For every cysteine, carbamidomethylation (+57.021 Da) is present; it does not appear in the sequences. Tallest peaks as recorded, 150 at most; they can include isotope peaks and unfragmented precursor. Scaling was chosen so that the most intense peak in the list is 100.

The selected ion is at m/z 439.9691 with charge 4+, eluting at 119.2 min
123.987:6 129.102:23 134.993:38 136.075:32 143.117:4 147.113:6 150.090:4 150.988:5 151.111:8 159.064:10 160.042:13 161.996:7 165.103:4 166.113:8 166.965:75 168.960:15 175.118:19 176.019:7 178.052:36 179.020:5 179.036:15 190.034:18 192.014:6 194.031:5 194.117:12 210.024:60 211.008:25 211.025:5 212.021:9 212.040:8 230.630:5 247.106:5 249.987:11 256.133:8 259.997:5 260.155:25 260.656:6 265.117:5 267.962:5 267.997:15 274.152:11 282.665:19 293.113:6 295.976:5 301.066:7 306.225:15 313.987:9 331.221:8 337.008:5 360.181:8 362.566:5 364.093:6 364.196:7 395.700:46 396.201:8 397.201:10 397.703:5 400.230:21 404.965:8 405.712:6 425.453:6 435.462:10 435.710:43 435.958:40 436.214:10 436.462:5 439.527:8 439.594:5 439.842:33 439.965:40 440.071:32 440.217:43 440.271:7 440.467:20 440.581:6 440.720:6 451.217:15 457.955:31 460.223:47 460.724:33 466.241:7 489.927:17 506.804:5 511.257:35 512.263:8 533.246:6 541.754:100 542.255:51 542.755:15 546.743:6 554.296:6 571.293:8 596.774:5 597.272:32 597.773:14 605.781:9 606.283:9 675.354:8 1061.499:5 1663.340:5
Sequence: RKDFQYEAMQERR [secure, 99%]
Modifications: none
Elemental formula: C74H117N25O23S
Theoretical neutral mass: 1755.8475 Da
Error: -0.1 ppm
Explained intensity: 45%
Bonds covered: 8 of 12
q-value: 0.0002
Neutral mass: 1755.847 Da
Order not fixed by the main ion series: R1-D3, M9-E11
Peaks accounted for:
y1: 175.118
y2: 331.221
y2(2+): 166.113
y5(2+): 360.181
y6(2+): 395.700
y7(2+): 460.223
y8(2+): 541.754
y9(2+): 605.781
b3: 400.230
b4(2+): 274.152
b5: 675.354
y4-17: 571.293
y7-18(2+): 451.217
y8-17(2+): 533.246
y9-18(2+): 596.774
y9-17(2+): 597.272
precursor-18(4+): 435.462
precursor-17(4+): 435.710
precursor(4+): 439.965
imm Y: 136.075
y6(2+) iso1: 396.201
precursor-17(4+) iso1: 435.958
precursor(4+) iso1: 440.217
precursor(4+) iso2: 440.467
precursor(4+) iso3: 440.720
y7(2+) iso1: 460.724
y8(2+) iso1: 542.255
y8(2+) iso2: 542.755
y9-17(2+) iso1: 597.773
y9(2+) iso1: 606.283

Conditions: Species listed for the study: Homo sapiens and Mus musculus. The peptides come from proteins digested with trypsin. Instrument of acquisition: Q Exactive.